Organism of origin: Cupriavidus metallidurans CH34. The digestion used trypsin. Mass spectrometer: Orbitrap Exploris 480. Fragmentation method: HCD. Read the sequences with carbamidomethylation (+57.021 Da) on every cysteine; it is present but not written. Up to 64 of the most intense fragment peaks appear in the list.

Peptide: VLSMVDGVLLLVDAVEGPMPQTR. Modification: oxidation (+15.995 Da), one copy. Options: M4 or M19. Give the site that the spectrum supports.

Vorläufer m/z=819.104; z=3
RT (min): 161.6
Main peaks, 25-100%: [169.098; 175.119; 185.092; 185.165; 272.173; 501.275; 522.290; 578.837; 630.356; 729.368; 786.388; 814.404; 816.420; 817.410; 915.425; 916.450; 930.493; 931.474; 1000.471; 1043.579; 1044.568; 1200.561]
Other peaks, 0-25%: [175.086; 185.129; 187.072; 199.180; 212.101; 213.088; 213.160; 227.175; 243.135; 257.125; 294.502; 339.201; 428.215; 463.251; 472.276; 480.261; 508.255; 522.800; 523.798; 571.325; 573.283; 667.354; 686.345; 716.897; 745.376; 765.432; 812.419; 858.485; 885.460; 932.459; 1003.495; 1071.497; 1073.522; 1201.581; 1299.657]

Result: site M4, VLSM[Oxidation]VDGVLLLVDAVEGPMPQTR. y6 at 729.368, y7 at 786.388 and y8 at 915.425 can be explained by M4 but not by M19.

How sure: 99%
Fragment matches: y1 = 175.119 | a2 = 185.165 | b2 = 213.160 | y4 = 501.275 | y6 = 729.368 | y7 = 786.388 | b8 = 817.410 | y8 = 915.425 | b9 = 930.493 | b10 = 1043.579 | y11 = 1200.561